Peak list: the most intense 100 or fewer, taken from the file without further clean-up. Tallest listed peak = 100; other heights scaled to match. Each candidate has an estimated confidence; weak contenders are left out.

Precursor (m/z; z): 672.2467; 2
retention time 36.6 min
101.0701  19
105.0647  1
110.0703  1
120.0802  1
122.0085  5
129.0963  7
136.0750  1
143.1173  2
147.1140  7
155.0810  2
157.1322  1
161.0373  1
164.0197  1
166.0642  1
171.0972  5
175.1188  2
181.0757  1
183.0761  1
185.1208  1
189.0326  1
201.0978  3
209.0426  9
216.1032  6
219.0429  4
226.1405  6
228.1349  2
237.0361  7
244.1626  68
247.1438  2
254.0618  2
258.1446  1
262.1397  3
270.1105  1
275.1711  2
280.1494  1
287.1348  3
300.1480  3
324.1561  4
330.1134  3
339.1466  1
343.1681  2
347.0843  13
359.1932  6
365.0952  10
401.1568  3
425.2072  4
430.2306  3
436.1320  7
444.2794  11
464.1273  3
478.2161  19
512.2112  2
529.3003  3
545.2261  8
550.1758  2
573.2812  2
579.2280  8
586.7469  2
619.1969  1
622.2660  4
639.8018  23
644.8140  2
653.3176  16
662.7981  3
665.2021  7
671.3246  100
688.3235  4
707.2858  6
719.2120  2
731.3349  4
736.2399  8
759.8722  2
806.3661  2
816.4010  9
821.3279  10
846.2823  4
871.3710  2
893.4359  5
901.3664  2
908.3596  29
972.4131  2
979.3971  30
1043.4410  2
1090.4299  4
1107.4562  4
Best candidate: C(+45.99)SQASNQC(+45.99)ADPK (0.99)
Mods: methylthio (MMTS) blocking on C1 and methylthio (MMTS) blocking on C8; Chemical formula: C49H82N16O20S4; Precursor mass error: +1.1 ppm; Share of listed intensity explained: 44%; Bond coverage: 10 of 11; Measured neutral mass: 1342.479 Da
Ions assigned:
147.1140 → y1
244.1626 → y2
359.1932 → y3
430.2306 → y4
579.2280 → y5
707.2858 → y6
821.3279 → y7
908.3596 → y8
979.3971 → y9
1107.4562 → y10
237.0361 → b2
365.0952 → b3
436.1320 → b4
1090.4299 → y10-NH3
545.2261 → y10-H2O²⁺
347.0843 → b3-H2O
619.1969 → b6-H2O
122.0085 → a1
209.0426 → a2
287.1348 → internal-SQA
464.1273 → internal-QC(+45.99)AD
101.0701 → Imm-Q

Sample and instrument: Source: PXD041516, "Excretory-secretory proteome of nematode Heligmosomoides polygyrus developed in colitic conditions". The sample was sourced from Heligmosomoides polygyrus bakeri. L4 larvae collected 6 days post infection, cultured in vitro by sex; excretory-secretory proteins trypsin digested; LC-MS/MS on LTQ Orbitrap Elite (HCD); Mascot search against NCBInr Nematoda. Sample conditions: material: excretory-secretory products; time: L4 stage (6 days post infection). The protease used was trypsin. Spectra were acquired on LTQ Orbitrap Elite.